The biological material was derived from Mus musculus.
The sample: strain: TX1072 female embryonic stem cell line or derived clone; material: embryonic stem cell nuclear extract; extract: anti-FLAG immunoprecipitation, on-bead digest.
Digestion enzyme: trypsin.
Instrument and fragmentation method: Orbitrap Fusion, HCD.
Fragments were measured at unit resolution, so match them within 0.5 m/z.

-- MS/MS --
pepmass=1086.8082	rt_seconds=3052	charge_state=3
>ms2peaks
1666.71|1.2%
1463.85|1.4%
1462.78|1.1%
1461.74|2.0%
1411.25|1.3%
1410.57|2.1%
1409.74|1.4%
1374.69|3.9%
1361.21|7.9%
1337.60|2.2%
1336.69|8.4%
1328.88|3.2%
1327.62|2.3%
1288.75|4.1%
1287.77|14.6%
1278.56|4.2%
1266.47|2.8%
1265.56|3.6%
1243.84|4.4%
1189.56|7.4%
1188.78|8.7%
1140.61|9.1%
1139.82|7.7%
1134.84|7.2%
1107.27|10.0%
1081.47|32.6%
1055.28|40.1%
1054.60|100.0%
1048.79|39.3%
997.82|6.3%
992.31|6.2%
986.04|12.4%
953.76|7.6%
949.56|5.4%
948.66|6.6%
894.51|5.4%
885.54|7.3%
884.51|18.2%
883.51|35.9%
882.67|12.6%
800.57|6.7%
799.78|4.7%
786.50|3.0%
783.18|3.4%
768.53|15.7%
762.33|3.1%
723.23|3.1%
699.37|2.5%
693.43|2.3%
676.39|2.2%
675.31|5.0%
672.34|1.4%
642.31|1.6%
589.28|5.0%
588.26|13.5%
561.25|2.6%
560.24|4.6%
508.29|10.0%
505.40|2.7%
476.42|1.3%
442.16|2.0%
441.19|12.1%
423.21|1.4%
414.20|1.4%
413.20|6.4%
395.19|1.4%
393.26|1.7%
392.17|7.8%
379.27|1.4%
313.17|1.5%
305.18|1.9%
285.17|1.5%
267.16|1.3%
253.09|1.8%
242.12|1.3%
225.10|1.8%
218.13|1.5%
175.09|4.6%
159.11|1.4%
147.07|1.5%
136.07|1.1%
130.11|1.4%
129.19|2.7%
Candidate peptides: not identified
Neutral mass: 3257.403 Da